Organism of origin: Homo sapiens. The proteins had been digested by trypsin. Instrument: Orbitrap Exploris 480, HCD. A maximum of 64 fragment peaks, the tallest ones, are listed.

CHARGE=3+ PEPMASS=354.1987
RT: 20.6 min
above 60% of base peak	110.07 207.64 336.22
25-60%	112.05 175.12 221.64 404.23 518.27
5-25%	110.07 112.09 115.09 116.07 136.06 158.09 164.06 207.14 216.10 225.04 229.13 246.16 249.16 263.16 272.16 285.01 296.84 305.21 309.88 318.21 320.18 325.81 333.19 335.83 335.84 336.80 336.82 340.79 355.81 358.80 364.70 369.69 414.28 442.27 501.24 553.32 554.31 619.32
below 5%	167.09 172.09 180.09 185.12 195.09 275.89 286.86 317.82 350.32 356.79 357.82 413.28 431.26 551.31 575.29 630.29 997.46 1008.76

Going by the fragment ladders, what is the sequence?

The neutral mass of the precursor (m/z 354.1987, 3+) is 1059.574 Da.

Reading from the C-terminal end, the y series starts at water plus a proton (19.018):
y1 175.12: +156.10 = R
y2 246.16: +71.04 = A
y3 333.19: +87.03 = S
y4 404.23: +71.04 = A
y5 518.27: +114.04 = N
y6 619.32: +101.05 = T
Interval from the last y ion to the full peptide (MH+): 441.26 = H with the terminal +304.21

Calculated mass 1059.575 Da; matched peptide (tmtpro)-HTNASAR.

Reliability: 0.99
Peak annotations: 110.07 (imm(H)); 112.09 (imm(R-NH3)); 158.09 (y(1)-NH3); 175.12 (y(1)); 216.10 (internal TN); 221.64 (b(1)^2); 229.13 (y(2)-NH3); 246.16 (y(2)); 263.16 (b(2)-H2O^2); 272.16 (b(2)^2); 305.21 (intact tag); 320.18 (b(3)-H2O^2); 333.19 (y(3)); 364.70 (b(4)^2); 404.23 (y(4)); 414.28 (a(1)); 442.27 (b(1)); 501.24 (y(5)-NH3); 518.27 (y(5)); 619.32 (y(6))